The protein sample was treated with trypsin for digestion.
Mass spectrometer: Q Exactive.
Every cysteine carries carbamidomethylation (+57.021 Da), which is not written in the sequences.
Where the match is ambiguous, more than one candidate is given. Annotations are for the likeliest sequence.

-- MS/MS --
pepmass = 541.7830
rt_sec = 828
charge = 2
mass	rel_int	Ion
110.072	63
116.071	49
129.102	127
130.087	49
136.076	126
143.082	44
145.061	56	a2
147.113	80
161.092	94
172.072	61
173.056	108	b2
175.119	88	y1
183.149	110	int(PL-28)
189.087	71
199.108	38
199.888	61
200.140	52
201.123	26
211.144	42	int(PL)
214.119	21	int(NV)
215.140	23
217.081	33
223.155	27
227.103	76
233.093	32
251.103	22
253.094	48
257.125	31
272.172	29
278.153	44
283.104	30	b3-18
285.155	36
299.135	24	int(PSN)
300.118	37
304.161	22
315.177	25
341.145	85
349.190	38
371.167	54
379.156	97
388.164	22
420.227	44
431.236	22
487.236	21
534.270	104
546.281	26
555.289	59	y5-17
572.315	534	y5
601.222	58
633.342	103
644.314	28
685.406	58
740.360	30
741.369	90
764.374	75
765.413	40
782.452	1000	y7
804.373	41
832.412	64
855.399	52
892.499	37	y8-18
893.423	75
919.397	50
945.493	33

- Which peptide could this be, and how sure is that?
  DGQPLPSNVR, probability 99%

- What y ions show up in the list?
  y1, y5 and y7.